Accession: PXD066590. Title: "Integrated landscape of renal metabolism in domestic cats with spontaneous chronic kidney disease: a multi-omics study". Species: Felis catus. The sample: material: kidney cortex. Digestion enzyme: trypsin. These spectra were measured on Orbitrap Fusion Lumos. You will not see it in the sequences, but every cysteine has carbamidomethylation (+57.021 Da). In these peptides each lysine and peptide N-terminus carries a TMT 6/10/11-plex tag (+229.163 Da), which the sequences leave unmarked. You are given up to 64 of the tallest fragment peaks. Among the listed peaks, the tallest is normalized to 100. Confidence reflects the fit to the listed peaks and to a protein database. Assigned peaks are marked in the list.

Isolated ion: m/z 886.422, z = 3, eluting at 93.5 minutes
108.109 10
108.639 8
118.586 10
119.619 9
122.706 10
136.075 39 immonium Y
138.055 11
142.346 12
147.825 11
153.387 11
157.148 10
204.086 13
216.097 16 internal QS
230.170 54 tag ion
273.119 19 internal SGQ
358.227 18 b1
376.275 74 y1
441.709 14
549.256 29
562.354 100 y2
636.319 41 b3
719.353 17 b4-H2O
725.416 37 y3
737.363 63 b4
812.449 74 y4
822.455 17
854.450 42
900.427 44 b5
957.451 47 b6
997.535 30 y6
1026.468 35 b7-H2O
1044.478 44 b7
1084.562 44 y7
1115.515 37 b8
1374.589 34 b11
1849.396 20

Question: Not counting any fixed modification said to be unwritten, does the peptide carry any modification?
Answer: No modifications to list.

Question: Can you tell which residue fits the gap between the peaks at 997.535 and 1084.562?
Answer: Difference 87.027, in line with serine (S) (residue mass 87.032).

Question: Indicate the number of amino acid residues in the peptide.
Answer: Residue count: 21.

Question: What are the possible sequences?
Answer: QYDTYGSAGSDAGASGQSYWK (prob. 99%)